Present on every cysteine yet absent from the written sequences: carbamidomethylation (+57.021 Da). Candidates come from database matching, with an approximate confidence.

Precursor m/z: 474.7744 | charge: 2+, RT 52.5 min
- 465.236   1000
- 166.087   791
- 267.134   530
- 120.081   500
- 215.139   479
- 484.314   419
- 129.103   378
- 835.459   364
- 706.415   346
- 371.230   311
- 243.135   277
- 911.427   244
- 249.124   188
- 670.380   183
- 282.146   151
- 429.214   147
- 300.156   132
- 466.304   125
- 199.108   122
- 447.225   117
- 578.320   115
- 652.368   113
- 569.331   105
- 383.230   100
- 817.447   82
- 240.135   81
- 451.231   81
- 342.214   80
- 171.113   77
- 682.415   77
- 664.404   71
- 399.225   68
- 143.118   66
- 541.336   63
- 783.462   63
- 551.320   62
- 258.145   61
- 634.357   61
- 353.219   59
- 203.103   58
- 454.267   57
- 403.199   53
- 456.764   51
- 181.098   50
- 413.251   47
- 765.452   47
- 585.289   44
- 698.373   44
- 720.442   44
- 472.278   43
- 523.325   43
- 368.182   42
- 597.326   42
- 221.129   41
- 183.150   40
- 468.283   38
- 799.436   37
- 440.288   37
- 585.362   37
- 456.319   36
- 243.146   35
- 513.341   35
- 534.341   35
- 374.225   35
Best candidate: IEKIPTTF - confident
Modifications: none
Theoretical neutral mass: 947.5328 Da
Mass error: +1.5 ppm
Matched intensity: 74%
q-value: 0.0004
Organism: Homo sapiens
Identified fragments: {"120.08": "F immonium", "166.09": "y1", "171.11": "PT-CO internal", "181.10": "PT-H2O internal", "199.11": "PT internal", "203.10": "TT internal", "215.14": "a2", "240.14": "EK-H2O internal", "243.14": "b2", "249.12": "y2-H2O", "258.15": "EK internal", "267.13": "y2", "282.15": "PTT-H2O internal", "300.16": "PTT internal", "353.22": "b3-H2O", "368.18": "y3", "371.23": "b3", "383.23": "b7-H2O++", "440.29": "KIPT internal", "447.23": "y4-H2O", "456.32": "a4", "465.24": "y4", "466.30": "b4-H2O", "468.28": "EKIP internal", "484.31": "b4", "578.32": "y5", "664.40": "b6-H2O", "682.42": "b6", "706.42": "y6", "765.45": "b7-H2O", "783.46": "b7", "817.45": "y7-H2O", "835.46": "y7"}

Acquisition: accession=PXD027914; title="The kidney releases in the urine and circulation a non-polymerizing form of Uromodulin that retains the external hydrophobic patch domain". Sample organism: Homo sapiens. Protease for the digest: chymotrypsin. The spectra were recorded with HCD fragmentation.